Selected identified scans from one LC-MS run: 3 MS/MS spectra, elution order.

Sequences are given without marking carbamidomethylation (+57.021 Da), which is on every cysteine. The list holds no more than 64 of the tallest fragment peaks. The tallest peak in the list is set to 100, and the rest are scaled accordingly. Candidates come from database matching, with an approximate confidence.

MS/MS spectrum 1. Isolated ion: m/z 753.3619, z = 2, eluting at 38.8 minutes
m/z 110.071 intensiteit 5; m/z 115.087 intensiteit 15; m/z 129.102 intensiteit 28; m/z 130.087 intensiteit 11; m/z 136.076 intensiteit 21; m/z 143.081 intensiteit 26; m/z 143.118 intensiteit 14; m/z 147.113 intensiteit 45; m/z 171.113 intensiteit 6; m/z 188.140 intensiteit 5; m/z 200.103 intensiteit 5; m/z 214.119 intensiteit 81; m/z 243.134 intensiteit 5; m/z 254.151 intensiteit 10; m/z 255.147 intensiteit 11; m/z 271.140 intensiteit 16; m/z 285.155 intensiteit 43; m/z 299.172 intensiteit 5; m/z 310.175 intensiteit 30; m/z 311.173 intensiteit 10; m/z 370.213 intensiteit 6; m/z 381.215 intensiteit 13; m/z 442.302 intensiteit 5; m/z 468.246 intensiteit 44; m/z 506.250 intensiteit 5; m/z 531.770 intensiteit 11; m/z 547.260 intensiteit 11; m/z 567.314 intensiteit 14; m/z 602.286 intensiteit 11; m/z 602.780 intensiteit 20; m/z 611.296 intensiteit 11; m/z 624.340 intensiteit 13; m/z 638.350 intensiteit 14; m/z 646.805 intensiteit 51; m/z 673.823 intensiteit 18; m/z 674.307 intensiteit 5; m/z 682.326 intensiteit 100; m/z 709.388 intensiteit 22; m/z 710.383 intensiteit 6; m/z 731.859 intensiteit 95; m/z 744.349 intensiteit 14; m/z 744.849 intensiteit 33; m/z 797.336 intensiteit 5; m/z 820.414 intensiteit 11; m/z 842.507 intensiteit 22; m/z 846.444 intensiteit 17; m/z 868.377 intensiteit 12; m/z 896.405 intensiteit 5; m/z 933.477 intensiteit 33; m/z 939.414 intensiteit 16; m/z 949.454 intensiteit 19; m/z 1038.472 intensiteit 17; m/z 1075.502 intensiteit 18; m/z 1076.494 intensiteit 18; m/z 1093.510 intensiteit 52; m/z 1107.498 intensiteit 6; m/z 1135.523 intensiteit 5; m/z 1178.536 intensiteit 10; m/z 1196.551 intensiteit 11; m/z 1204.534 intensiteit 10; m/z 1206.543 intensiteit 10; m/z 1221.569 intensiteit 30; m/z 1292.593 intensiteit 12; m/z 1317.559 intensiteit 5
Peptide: [+43.0058]-VAAQCSHAAVSAYK
Probability correct: 99%
Cleavages seen: 13 of 13
Protein's organism: Homo sapiens
Fragment annotation:
m/z 110.071 intensiteit 5 imm. H; m/z 115.087 intensiteit 15 a_1; m/z 129.102 intensiteit 28 y_1-H2O; m/z 130.087 intensiteit 11 y_1-NH3; m/z 136.076 intensiteit 21 imm. Y; m/z 143.081 intensiteit 26 b_1; m/z 143.118 intensiteit 14 int AV-CO; m/z 147.113 intensiteit 45 y_1; m/z 171.113 intensiteit 6 int AV; m/z 188.140 intensiteit 5 ?; m/z 200.103 intensiteit 5 int AQ; m/z 214.119 intensiteit 81 b_2; m/z 243.134 intensiteit 5 ?; m/z 254.151 intensiteit 10 ?; m/z 255.147 intensiteit 11 ?; m/z 271.140 intensiteit 16 int AAQ; m/z 285.155 intensiteit 43 b_3; m/z 299.172 intensiteit 5 ?; m/z 310.175 intensiteit 30 y_2; m/z 311.173 intensiteit 10 ?; m/z 370.213 intensiteit 6 ?; m/z 381.215 intensiteit 13 y_3; m/z 442.302 intensiteit 5 ?; m/z 468.246 intensiteit 44 y_4; m/z 506.250 intensiteit 5 ?; m/z 531.770 intensiteit 11 ?; m/z 547.260 intensiteit 11 y_10++; m/z 567.314 intensiteit 14 y_5; m/z 602.286 intensiteit 11 y_11-H2O++; m/z 602.780 intensiteit 20 y_11-NH3++; m/z 611.296 intensiteit 11 y_11++; m/z 624.340 intensiteit 13 ?; m/z 638.350 intensiteit 14 y_6; m/z 646.805 intensiteit 51 y_12++; m/z 673.823 intensiteit 18 ?; m/z 674.307 intensiteit 5 ?; m/z 682.326 intensiteit 100 y_13++; m/z 709.388 intensiteit 22 y_7; m/z 710.383 intensiteit 6 ?; m/z 731.859 intensiteit 95 ?; m/z 744.349 intensiteit 14 precursor-H2O++; m/z 744.849 intensiteit 33 precursor-NH3++; m/z 797.336 intensiteit 5 b_7; m/z 820.414 intensiteit 11 ?; m/z 842.507 intensiteit 22 ?; m/z 846.444 intensiteit 17 y_8; m/z 868.377 intensiteit 12 b_8; m/z 896.405 intensiteit 5 ?; m/z 933.477 intensiteit 33 y_9; m/z 939.414 intensiteit 16 b_9; m/z 949.454 intensiteit 19 ?; m/z 1038.472 intensiteit 17 b_10; m/z 1075.502 intensiteit 18 y_10-H2O; m/z 1076.494 intensiteit 18 y_10-NH3; m/z 1093.510 intensiteit 52 y_10; m/z 1107.498 intensiteit 6 b_11-H2O; m/z 1135.523 intensiteit 5 ?; m/z 1178.536 intensiteit 10 b_12-H2O; m/z 1196.551 intensiteit 11 b_12; m/z 1204.534 intensiteit 10 y_11-NH3; m/z 1206.543 intensiteit 10 ?; m/z 1221.569 intensiteit 30 y_11; m/z 1292.593 intensiteit 12 y_12; m/z 1317.559 intensiteit 5 ?

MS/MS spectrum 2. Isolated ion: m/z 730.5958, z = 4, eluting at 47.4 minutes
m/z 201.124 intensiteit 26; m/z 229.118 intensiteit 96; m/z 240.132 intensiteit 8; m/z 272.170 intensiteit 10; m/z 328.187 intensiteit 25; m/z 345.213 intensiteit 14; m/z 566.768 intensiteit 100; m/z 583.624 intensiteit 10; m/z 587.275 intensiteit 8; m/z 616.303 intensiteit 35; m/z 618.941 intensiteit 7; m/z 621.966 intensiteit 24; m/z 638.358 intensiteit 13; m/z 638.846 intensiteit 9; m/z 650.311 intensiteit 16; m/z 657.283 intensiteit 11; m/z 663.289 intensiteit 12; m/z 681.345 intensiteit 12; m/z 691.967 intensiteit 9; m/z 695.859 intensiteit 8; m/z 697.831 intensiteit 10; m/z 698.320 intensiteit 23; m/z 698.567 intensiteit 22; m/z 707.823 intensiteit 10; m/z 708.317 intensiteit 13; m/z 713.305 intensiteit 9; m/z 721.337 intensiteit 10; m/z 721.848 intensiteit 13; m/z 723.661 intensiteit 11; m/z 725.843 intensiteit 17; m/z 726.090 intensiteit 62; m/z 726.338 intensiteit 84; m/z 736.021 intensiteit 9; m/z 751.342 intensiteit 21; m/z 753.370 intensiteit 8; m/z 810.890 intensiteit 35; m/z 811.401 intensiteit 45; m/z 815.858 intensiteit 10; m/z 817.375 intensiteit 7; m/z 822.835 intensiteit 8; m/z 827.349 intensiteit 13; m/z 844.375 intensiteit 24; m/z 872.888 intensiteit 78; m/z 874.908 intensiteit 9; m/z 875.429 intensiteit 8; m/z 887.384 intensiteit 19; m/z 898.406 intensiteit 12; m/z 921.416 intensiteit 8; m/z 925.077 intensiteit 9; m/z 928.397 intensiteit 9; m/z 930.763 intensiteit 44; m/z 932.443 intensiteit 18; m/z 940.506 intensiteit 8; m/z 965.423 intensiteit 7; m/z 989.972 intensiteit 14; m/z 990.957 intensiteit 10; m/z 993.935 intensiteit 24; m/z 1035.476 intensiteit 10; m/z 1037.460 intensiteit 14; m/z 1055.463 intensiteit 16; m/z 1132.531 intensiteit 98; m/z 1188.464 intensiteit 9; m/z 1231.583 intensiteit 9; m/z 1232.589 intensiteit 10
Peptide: KPEDNENLDDKDDDTTRVDESLNIK at M+1
Probability correct: 90%
Cleavages seen: 11 of 24
Protein's organism: Homo sapiens
Fragment annotation:
m/z 201.124 intensiteit 26 ?; m/z 229.118 intensiteit 96 ?; m/z 240.132 intensiteit 8 ?; m/z 272.170 intensiteit 10 ?; m/z 328.187 intensiteit 25 ?; m/z 345.213 intensiteit 14 ?; m/z 566.768 intensiteit 100 ?; m/z 583.624 intensiteit 10 y_15+++; m/z 587.275 intensiteit 8 ?; m/z 616.303 intensiteit 35 ?; m/z 618.941 intensiteit 7 ?; m/z 621.966 intensiteit 24 y_16+++; m/z 638.358 intensiteit 13 y_11++; m/z 638.846 intensiteit 9 ?; m/z 650.311 intensiteit 16 ?; m/z 657.283 intensiteit 11 ?; m/z 663.289 intensiteit 12 ?; m/z 681.345 intensiteit 12 ?; m/z 691.967 intensiteit 9 ?; m/z 695.859 intensiteit 8 y_12++; m/z 697.831 intensiteit 10 ?; m/z 698.320 intensiteit 23 y_24++++; m/z 698.567 intensiteit 22 y_24++++ isotope; m/z 707.823 intensiteit 10 ?; m/z 708.317 intensiteit 13 ?; m/z 713.305 intensiteit 9 b_6; m/z 721.337 intensiteit 10 ?; m/z 721.848 intensiteit 13 ?; m/z 723.661 intensiteit 11 ?; m/z 725.843 intensiteit 17 precursor-H2O++++; m/z 726.090 intensiteit 62 precursor-NH3++++; m/z 726.338 intensiteit 84 precursor-NH3++++ isotope; m/z 736.021 intensiteit 9 y_19+++; m/z 751.342 intensiteit 21 ?; m/z 753.370 intensiteit 8 y_13++; m/z 810.890 intensiteit 35 y_14++; m/z 811.401 intensiteit 45 ?; m/z 815.858 intensiteit 10 ?; m/z 817.375 intensiteit 7 ?; m/z 822.835 intensiteit 8 ?; m/z 827.349 intensiteit 13 b_7; m/z 844.375 intensiteit 24 ?; m/z 872.888 intensiteit 78 ?; m/z 874.908 intensiteit 9 ?; m/z 875.429 intensiteit 8 ?; m/z 887.384 intensiteit 19 ?; m/z 898.406 intensiteit 12 y_23+++; m/z 921.416 intensiteit 8 ?; m/z 925.077 intensiteit 9 ?; m/z 928.397 intensiteit 9 ?; m/z 930.763 intensiteit 44 y_24+++; m/z 932.443 intensiteit 18 y_16++; m/z 940.506 intensiteit 8 ?; m/z 965.423 intensiteit 7 ?; m/z 989.972 intensiteit 14 y_17++; m/z 990.957 intensiteit 10 ?; m/z 993.935 intensiteit 24 ?; m/z 1035.476 intensiteit 10 ?; m/z 1037.460 intensiteit 14 b_9-H2O; m/z 1055.463 intensiteit 16 b_9; m/z 1132.531 intensiteit 98 ?; m/z 1188.464 intensiteit 9 ?; m/z 1231.583 intensiteit 9 ?; m/z 1232.589 intensiteit 10 ?

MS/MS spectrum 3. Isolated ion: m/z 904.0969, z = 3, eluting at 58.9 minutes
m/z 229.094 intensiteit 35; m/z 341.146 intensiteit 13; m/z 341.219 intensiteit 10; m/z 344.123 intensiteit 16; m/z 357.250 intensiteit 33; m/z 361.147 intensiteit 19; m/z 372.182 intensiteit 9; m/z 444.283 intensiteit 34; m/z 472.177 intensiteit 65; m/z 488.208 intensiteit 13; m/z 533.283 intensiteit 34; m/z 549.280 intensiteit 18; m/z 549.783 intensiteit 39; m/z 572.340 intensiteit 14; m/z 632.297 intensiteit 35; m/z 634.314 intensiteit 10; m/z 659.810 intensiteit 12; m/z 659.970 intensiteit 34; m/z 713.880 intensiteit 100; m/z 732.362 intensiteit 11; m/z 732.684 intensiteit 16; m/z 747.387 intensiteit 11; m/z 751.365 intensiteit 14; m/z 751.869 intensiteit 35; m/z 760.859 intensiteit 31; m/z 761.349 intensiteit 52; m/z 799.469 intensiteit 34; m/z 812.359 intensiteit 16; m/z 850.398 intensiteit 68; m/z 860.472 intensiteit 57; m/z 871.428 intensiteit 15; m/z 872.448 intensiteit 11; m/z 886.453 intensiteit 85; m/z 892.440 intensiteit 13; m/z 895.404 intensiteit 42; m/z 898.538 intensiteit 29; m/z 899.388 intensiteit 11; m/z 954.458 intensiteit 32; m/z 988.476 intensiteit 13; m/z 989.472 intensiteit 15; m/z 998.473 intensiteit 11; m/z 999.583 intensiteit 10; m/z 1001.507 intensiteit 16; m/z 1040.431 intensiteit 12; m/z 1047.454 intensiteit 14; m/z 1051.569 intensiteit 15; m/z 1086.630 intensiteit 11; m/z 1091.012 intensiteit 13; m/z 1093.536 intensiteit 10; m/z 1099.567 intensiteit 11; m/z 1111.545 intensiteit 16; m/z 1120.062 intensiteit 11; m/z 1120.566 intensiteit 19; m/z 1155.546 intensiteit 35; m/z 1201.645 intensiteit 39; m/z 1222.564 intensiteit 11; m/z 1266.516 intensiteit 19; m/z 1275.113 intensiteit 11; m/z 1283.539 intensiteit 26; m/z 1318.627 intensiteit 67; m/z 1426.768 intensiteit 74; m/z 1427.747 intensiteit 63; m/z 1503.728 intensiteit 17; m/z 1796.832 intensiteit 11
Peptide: NNDQPQSANANEPQDSTVNLQSPLK at M+1
Probability correct: 90%
Cleavages seen: 13 of 24
Protein's organism: Homo sapiens
Fragment annotation:
m/z 229.094 intensiteit 35 b_2; m/z 341.146 intensiteit 13 int DQP; m/z 341.219 intensiteit 10 ?; m/z 344.123 intensiteit 16 b_3; m/z 357.250 intensiteit 33 y_3; m/z 361.147 intensiteit 19 ?; m/z 372.182 intensiteit 9 ?; m/z 444.283 intensiteit 34 y_4; m/z 472.177 intensiteit 65 b_4; m/z 488.208 intensiteit 13 ?; m/z 533.283 intensiteit 34 ?; m/z 549.280 intensiteit 18 ?; m/z 549.783 intensiteit 39 ?; m/z 572.340 intensiteit 14 y_5; m/z 632.297 intensiteit 35 ?; m/z 634.314 intensiteit 10 ?; m/z 659.810 intensiteit 12 ?; m/z 659.970 intensiteit 34 ?; m/z 713.880 intensiteit 100 y_13++; m/z 732.362 intensiteit 11 ?; m/z 732.684 intensiteit 16 ?; m/z 747.387 intensiteit 11 ?; m/z 751.365 intensiteit 14 ?; m/z 751.869 intensiteit 35 ?; m/z 760.859 intensiteit 31 ?; m/z 761.349 intensiteit 52 ?; m/z 799.469 intensiteit 34 y_7; m/z 812.359 intensiteit 16 ?; m/z 850.398 intensiteit 68 ?; m/z 860.472 intensiteit 57 ?; m/z 871.428 intensiteit 15 ?; m/z 872.448 intensiteit 11 ?; m/z 886.453 intensiteit 85 ?; m/z 892.440 intensiteit 13 ?; m/z 895.404 intensiteit 42 ?; m/z 898.538 intensiteit 29 y_8; m/z 899.388 intensiteit 11 ?; m/z 954.458 intensiteit 32 ?; m/z 988.476 intensiteit 13 ?; m/z 989.472 intensiteit 15 ?; m/z 998.473 intensiteit 11 y_19-NH3++; m/z 999.583 intensiteit 10 y_9; m/z 1001.507 intensiteit 16 ?; m/z 1040.431 intensiteit 12 b_10; m/z 1047.454 intensiteit 14 ?; m/z 1051.569 intensiteit 15 ?; m/z 1086.630 intensiteit 11 y_10; m/z 1091.012 intensiteit 13 ?; m/z 1093.536 intensiteit 10 ?; m/z 1099.567 intensiteit 11 ?; m/z 1111.545 intensiteit 16 ?; m/z 1120.062 intensiteit 11 ?; m/z 1120.566 intensiteit 19 ?; m/z 1155.546 intensiteit 35 ?; m/z 1201.645 intensiteit 39 y_11; m/z 1222.564 intensiteit 11 ?; m/z 1266.516 intensiteit 19 b_12-NH3; m/z 1275.113 intensiteit 11 ?; m/z 1283.539 intensiteit 26 b_12; m/z 1318.627 intensiteit 67 ?; m/z 1426.768 intensiteit 74 y_13; m/z 1427.747 intensiteit 63 ?; m/z 1503.728 intensiteit 17 ?; m/z 1796.832 intensiteit 11 ?

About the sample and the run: organism=Homo sapiens. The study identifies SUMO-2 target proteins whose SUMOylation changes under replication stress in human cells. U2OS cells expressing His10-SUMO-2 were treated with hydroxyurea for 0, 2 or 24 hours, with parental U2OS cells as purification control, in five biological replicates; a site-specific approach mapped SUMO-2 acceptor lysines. Recorded for this sample: strain: U2OS; treatment: untreated; time: 0 h; extract: His10-SUMO-2 conjugate purification (denaturing). Proteolysis was carried out with trypsin. Fragmentation was carried out by HCD.